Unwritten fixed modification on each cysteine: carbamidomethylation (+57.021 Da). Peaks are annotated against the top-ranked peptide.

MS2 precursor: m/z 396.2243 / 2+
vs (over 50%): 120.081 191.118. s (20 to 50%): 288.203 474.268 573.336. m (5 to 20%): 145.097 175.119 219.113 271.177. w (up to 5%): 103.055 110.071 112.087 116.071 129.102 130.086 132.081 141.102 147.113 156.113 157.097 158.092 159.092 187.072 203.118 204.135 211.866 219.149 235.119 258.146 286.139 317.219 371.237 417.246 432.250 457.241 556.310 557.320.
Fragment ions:
175.119  y(1)
288.203  y(2)
417.246  y(3)
474.268  y(4)
573.336  y(5)
219.113  b(2)
158.092  y(1)-NH3
271.177  y(2)-NH3
457.241  y(4)-NH3
556.310  y(5)-NH3
191.118  a(2)
129.102  internal VG-CO
157.097  internal VG
187.072  internal GE
286.139  internal VGE
112.087  imm. R-NH3
120.081  imm. F
Best candidate: AFVGELR (prob. 0.98)
PTMs: none; Chemical formula: C36H58N10O10; Calculated monoisotopic mass: 790.4337 Da; Error: +0.4 ppm; Matched intensity: 88%; Bonds covered: 5 of 6; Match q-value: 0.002; From protein: Hypothetical membrane associated protein (H16_B2390, Q0JYK2); Organism: Cupriavidus necator; Measured neutral mass: 790.434 Da; Residues the ladder does not order: A1-F2

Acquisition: Taxonomy: Cupriavidus necator H16. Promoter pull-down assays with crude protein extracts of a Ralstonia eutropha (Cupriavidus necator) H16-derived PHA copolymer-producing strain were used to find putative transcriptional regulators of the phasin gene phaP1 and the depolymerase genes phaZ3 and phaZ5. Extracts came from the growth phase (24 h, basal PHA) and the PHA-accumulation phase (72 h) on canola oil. Conditions of this sample: strain: Re2058/pCB113 (derived from H16); material: promoter pull-down eluate from crude protein extract; medium: mineral salts medium with canola oil and urea; treatment: promoter DNA pull-down. enzyme=trypsin. Spectra from Q Exactive HF. Peaks come from MaxQuant's processed lists, in which most multiply charged fragments are given as 1+.